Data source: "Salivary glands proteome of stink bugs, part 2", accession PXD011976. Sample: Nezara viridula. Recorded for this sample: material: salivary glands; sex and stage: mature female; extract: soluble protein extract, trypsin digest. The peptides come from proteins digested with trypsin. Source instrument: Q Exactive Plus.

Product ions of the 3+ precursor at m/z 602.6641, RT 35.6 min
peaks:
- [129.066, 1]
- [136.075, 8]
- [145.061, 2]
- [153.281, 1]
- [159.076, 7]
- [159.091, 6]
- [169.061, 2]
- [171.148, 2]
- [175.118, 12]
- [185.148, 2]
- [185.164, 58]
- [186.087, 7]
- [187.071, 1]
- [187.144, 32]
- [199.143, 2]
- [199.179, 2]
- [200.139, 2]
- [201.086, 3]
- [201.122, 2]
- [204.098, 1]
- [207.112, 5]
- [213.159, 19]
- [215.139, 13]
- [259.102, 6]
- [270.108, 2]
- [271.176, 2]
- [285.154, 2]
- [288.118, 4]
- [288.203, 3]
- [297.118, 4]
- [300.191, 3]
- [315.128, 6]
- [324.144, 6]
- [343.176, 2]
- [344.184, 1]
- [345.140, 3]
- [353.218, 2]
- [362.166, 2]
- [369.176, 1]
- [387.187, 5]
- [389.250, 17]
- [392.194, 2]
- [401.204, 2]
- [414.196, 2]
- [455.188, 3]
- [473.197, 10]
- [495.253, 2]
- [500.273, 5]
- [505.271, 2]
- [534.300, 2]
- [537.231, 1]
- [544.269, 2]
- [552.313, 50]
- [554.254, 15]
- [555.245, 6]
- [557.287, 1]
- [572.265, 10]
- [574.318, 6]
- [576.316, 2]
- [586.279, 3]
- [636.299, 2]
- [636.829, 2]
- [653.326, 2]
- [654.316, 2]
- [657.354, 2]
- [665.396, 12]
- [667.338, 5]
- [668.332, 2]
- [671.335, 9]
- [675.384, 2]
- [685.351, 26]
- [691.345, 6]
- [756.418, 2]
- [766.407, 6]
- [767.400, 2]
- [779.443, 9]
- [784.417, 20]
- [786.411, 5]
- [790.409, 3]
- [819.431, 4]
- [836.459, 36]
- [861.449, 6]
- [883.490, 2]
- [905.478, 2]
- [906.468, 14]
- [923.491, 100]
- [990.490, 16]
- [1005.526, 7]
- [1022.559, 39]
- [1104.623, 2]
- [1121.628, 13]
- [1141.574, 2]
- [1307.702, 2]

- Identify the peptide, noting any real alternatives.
  VISAEGQVVSGNIYTIR
Probability correct: 0.99

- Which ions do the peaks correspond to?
    175.118 y1 +R
  288.203 y2 +I
  389.250 y3 +T
  552.313 y4 +Y
  665.396 y5 +I
  779.443 y6 +N
  836.459 y7 +G
  923.491 y8 +S
  1022.559 y9 +V
  1121.628 y10 +V
  213.159 b2 +VI
  300.191 b3 +S
  500.273 b5 +AE
  557.287 b6 +G
  685.351 b7 +Q
  784.417 b8 +V
  883.490 b9 +V
  1141.574 b12 +SGN
  271.176 y2-NH3
  534.300 y4-H2O
  819.431 y7-NH3
  905.478 y8-H2O
  906.468 y8-NH3
  1005.526 y9-NH3
  353.218 b4-H2O
  667.338 b7-H2O
  766.407 b8-H2O
  767.400 b8-NH3
  185.164 a2
  657.354 a7
  756.418 a8
  145.061 internal SG
  159.076 internal SA
  169.061 internal EG-H2O
  171.148 internal VV-CO
  186.087 internal GQ
  187.071 internal EG
  187.144 internal TI-CO
  199.143 internal VV
  201.086 internal AE
  201.122 internal IS
  215.139 internal TI
  259.102 internal SGN
  270.108 internal SAE-H2O
  285.154 internal GQV
  288.118 internal SAE
  297.118 internal EGQ-H2O
  315.128 internal EGQ
  345.140 internal SAEG
  401.204 internal ISAE
  414.196 internal EGQV
  136.075 imm(Y)

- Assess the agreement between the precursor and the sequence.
  theoretical_mz=602.6634; error=+1.2 ppm.

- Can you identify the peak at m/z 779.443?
  Assignment for m/z 779.443: y6, i.e. the last 6 residues (NIYTIR), charge 1+.